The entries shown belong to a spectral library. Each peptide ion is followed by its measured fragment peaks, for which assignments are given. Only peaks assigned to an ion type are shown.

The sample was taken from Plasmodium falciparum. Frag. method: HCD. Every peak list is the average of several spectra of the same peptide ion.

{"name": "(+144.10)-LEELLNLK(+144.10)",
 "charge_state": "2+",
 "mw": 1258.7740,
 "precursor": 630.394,
 "x": [145.1089,230.1979,258.1934,274.1891,291.2151,387.2364,404.2989,488.2852,501.3153,516.2786,518.3421,621.3903,621.8842,742.4492,744.5103,856.4919,873.5568,1002.5947],
 "I": [292,73,87,53,1000,94,544,73,71,594,488,118,176,138,172,76,106,144],
 "assignment": ["tag ion","a(1)","b(1)","y(1)-NH3","y(1)","b(2)","y(2)","a(3)","y(3)-NH3","b(3)","y(3)","p-H2O^2","p-NH3^2","b(5)","y(5)","b(6)","y(6)","y(7)"]}
How sure: 99%

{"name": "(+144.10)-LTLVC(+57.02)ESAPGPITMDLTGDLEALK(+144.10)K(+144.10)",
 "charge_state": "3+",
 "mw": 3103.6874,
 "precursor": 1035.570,
 "x": [145.1084,155.0816,183.1495,211.1441,215.1391,230.1982,252.1344,258.1942,290.0807,291.2157,294.1811,312.1923,341.2310,348.1225,359.1011,365.2188,374.2712,377.1131,438.7936,444.3312,454.3152,466.2657,472.3261,495.3347,543.4001,552.8473,558.2562,563.4131,571.3949,581.3616,597.3075,631.8809,676.4984,688.4263,703.4299,731.4251,745.9398,747.5349,811.4612,832.4691,860.4702,876.5770,929.4910,947.5000,967.0526,989.6627,990.5408,995.5647,1000.5280,1018.5393,1029.9000,1044.0890,1079.6105,1104.6959,1123.1246,1161.7119,1172.6147,1262.7604,1267.6608,1375.8464,1490.8726,1621.9093],
 "I": [169,131,201,58,57,73,103,177,54,324,85,76,48,107,71,262,85,65,40,184,139,100,842,192,111,48,72,315,881,75,68,139,203,146,71,237,60,257,60,42,322,172,311,293,139,209,42,65,664,336,54,1000,108,112,58,321,81,305,106,105,80,45],
 "assignment": ["tag ion","internal PG","internal PI-CO","internal PI","internal TL","a(1)","internal PGP","b(1)","internal C(+57.02)E","y(1)","internal PIT-H2O","internal PIT","b(2)-H2O","internal TMD","internal C(+57.02)ES-H2O","internal PGPI","y(4)^2","internal C(+57.02)ES","y(5)^2","a(3)","b(3)-H2O","internal PGPIT","b(3)","y(6)^2","a(4)","y(7)^2","internal PITMD","y(2)","b(4)","y(8)^2","internal PGPITM","y(9)^2","y(3)","y(10)^2","a(5)","b(5)","y(11)^2","y(4)","y(12)^2","a(6)","b(6)","y(5)","b(7)-H2O","b(7)","y(15)^2","y(6)","a(8)","y(16)^2","b(8)-H2O","b(8)","p-NH3^3","y(17)^2","y(18)^2","y(7)","y(19)^2","y(8)","b(10)","y(9)","y(21)^2","y(10)","y(11)","y(12)"]}
How sure: 99%

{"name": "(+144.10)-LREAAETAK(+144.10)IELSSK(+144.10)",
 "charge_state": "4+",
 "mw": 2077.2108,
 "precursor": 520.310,
 "x": [145.1083,215.1396,243.1342,272.1738,291.2153,307.6906,343.2102,378.2473,407.7309,420.2506,445.2886,449.2512,457.9447,458.2538,465.2794,500.9593,515.3286,515.8074,516.0586,538.6530,546.8477,567.6638,578.3635,582.3661,597.3489,629.8718,632.8898,668.3857,685.4136,686.4177,688.4093,689.3979,697.4127,707.4085,750.9359,768.4508,814.4572,820.4929,986.5434],
 "I": [383,92,90,216,605,149,215,531,470,642,86,106,377,188,1000,959,79,658,383,224,237,78,614,294,207,367,450,131,127,137,104,154,128,447,347,77,161,193,108],
 "assignment": ["tag ion","internal IE-CO","internal IE","b(3)^2","y(1)","b(4)^2","b(5)^2","y(2)","b(6)^2","b(9)^3","internal TAK(+144.10)","b(7)-H2O^2","b(10)^3","b(7)^2","y(3)","b(11)^3","internal K(+144.10)IE","p-H2O^4","p-NH3^4","b(12)^3","y(7)^2","b(13)^3","y(4)","y(8)^2","b(4)-NH3","b(9)^2","y(9)^2","b(5)-NH3","b(5)","b(10)^2","y(10)-H2O^2","y(5)-H2O","y(10)^2","y(5)","b(11)^2","y(12)^2","b(6)","y(6)","b(8)"]}
How sure: 99%

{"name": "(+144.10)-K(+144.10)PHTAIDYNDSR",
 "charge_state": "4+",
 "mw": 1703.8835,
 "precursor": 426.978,
 "x": [110.0715,136.0758,175.1192,251.4936,262.1513,275.1730,278.1139,326.2135,351.2095,359.1683,360.1516,367.7314,376.7375,377.1783,403.2499,412.2552,417.3075,468.7981,474.1946,491.2213,517.3057,526.3112,635.3161,637.2581,654.2846,752.2848,769.3121],
 "I": [61,913,204,111,1000,63,27,362,145,32,34,406,173,341,200,470,102,95,171,354,97,788,52,126,127,131,106],
 "assignment": ["immonium H","immonium Y","y(1)","b(4)^3","y(2)","b(5)^3","internal YN","b(3)^2","b(7)^3","y(3)-H2O","y(3)-NH3","b(4)-H2O^2","b(4)^2","y(3)","b(5)-H2O^2","b(5)^2","b(1)","b(6)^2","y(4)-NH3","y(4)","b(7)-H2O^2","b(7)^2","internal PHTAID","y(5)-NH3","y(5)","y(6)-NH3","y(6)"]}
How sure: 99%

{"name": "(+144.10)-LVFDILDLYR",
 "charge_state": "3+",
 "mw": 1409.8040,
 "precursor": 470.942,
 "x": [136.0760,145.1081,158.0927,175.1193,201.1237,229.1187,230.1983,249.1604,258.1940,263.1033,277.1552,321.1565,329.2687,338.1829,342.2030,357.2625,434.2402,451.2671,476.3368,504.3314,548.2841,549.2659,566.2941,619.3583,662.3521,679.3785,704.4474,732.4434,960.5566],
 "I": [144,55,54,191,109,71,50,39,152,15,12,149,22,131,22,149,27,363,49,125,18,34,704,1000,10,267,29,119,23],
 "assignment": ["immonium Y","tag ion","y(1)-NH3","y(1)","internal DI-CO","internal DI","a(1)","internal LY-CO","b(1)","internal FD","internal LY","y(2)-NH3","a(2)","y(2)","internal DIL","b(2)","y(3)-NH3","y(3)","a(3)","b(3)","y(4)-H2O","y(4)-NH3","y(4)","b(4)","y(5)-NH3","y(5)","a(5)","b(5)","b(7)"]}
How sure: 99%

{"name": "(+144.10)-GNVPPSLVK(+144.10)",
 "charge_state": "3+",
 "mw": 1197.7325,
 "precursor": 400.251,
 "x": [145.1088,157.0981,167.0824,169.1345,173.1295,174.1359,183.1141,185.0933,195.1141,197.1298,201.1247,202.1313,264.1362,274.1899,280.1669,282.1470,288.1811,291.2169,298.1784,316.1761,344.2314,372.2756,387.2504,390.2862,392.7594,415.2453,503.3718,512.2994,572.3936,590.4045,669.4476,678.3748,687.4579],
 "I": [126,28,35,11,37,17,14,47,30,13,30,90,46,15,37,35,107,894,31,763,16,10,594,433,11,1000,79,21,18,99,19,15,54],
 "assignment": ["tag ion","internal PS-CO","internal PS-H2O","internal VP-CO","internal SL-CO","a(1)","internal SL-H2O","internal PS","internal PP","internal VP","internal SL","b(1)","internal PPS-H2O","y(1)-NH3","internal PSL-H2O","internal PPS","a(2)","y(1)","internal PSL","b(2)","y(5)^2","y(2)-H2O","a(3)","y(2)","y(6)^2","b(3)","y(3)","b(4)","y(4)-H2O","y(4)","y(5)-H2O","b(6)-H2O","y(5)"]}
How sure: 99%